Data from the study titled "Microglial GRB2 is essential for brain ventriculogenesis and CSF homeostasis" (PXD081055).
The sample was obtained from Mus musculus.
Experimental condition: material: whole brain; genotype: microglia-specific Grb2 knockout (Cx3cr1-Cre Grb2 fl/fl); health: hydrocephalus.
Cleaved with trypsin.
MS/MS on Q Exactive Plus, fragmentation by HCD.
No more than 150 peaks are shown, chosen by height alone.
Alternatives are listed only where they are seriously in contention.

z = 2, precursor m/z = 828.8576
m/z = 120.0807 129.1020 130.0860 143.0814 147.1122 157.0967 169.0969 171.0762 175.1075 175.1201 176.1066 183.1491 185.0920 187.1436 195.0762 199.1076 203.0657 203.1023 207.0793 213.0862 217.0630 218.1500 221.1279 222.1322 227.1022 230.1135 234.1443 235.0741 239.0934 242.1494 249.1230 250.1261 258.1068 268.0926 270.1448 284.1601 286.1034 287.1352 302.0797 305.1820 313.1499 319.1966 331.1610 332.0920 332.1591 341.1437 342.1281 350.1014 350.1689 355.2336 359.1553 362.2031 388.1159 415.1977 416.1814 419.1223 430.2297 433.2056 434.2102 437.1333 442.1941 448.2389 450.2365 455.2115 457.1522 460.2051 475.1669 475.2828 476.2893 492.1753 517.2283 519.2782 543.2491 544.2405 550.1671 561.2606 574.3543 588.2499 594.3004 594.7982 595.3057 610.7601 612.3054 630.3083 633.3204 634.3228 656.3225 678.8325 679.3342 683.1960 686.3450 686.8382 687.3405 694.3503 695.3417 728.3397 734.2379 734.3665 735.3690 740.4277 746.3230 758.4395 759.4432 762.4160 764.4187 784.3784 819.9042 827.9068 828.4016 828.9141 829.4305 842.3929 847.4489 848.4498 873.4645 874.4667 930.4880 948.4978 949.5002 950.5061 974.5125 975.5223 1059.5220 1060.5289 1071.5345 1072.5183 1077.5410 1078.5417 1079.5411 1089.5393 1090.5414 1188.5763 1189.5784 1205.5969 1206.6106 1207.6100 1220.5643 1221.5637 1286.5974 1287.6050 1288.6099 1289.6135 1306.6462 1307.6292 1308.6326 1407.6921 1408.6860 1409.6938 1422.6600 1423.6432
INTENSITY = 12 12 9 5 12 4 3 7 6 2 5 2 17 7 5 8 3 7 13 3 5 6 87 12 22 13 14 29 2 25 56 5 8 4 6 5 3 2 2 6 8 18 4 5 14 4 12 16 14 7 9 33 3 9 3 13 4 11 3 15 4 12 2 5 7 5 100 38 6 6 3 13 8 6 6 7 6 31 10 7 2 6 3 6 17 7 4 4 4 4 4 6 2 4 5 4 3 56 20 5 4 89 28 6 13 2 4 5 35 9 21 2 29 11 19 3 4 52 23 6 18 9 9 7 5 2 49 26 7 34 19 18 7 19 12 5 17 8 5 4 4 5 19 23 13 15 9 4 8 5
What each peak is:
| m/z | ion |
|---|---|
| 147.11 | y1 |
| 234.14 | y2 |
| 305.18 | y3 |
| 362.20 | y4 |
| 475.28 | y5 |
| 574.35 | y6 |
| 758.44 | y8 |
| 873.46 | y9 |
| 974.51 | y10 |
| 1089.54 | y11 |
| 1220.56 | y12 |
| 235.07 | b2 |
| 350.10 | b3 |
| 437.13 | b4 |
| 683.20 | b6 |
| 129.10 | y1-H2O |
| 130.09 | y1-NH3 |
| 740.43 | y8-H2O |
| 1071.53 | y11-H2O |
| 1072.52 | y11-NH3 |
| 1289.61 | y13-H2O |
| 171.08 | b2-CH4SO |
| 217.06 | b2-H2O |
| 286.10 | b3-CH4SO |
| 332.09 | b3-H2O |
| 419.12 | b4-H2O |
| 550.17 | b5-H2O |
| 207.08 | a2 |
| 242.15 | int. LGA |
| 284.16 | int. PSV |
| 476.29 | y5 isotope |
| 759.44 | y8 isotope |
| 874.47 | y9 isotope |
| 975.52 | y10 isotope |
| 1090.54 | y11 isotope |
| 1221.56 | y12 isotope |
Peptide matches:
1. M[Oxidation]SDSMDTDPSVLGASK, probability 0.99
Mods: oxidation on M1
Elemental formula: C65H109N17O29S2
Error: -0.7 ppm
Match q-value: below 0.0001
From protein: Ras-related protein Rab-3B (Rab3b, Q9CZT8)
Residues the ladder does not order: M1-S2, P9-S10
Further peaks fit a co-eluting peptide: TFTTQETITNAETAK [z=2] - y2 218.15, b2 249.12, y3 319.20, b3 350.17, y4 448.24, y5 519.28, y6 633.32, y7 734.37, y8 847.45, y9 948.50, y10 1077.54, y11 1205.60, y12 1306.65, y13 1407.69